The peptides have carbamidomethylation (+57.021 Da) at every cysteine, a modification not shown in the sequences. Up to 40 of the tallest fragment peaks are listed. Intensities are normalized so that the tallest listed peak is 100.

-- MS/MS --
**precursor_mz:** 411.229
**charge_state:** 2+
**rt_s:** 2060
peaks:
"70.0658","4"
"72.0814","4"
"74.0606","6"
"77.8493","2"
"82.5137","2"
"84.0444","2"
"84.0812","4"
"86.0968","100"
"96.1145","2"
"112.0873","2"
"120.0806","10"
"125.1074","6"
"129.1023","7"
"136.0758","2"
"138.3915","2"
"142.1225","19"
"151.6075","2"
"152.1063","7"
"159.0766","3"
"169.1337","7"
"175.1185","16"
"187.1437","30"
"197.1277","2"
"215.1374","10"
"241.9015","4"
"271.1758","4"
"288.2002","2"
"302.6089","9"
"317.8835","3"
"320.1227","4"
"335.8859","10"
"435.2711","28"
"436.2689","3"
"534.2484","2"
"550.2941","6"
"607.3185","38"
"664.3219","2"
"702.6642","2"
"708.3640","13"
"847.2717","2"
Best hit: LTGDFIR, probability 0.99
PTMs: none | Calculated mass: 820.4443 Da | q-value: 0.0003 | Taxon: Aspergillus brasiliensis | Precursor neutral mass: 820.443 Da | Order taken from the database: none
Fragment matches: Imm-L/I 86.0968 | y5 607.3185 | a2 187.1437 | y3 435.2711 | y1 175.1185 | y6 708.3640 | Imm-F 120.0806 | b2 215.1374 | Imm-T 74.0606 | y4 550.2941 | y2-NH3 271.1758 | internal-GDF 320.1227 | internal-TG 159.0766 | y2 288.2002 | b2-H2O 197.1277 | b5 534.2484 | Imm-R-NH3 112.0873

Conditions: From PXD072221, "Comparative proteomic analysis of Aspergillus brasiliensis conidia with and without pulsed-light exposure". Organism of origin: Aspergillus brasiliensis CBS 101740. Recorded for this sample: strain: CBS 101740; material: conidia; treatment: untreated control; dose: 0 J/cm2. The proteins were cleaved with trypsin. The measurements were made on Q Exactive HF.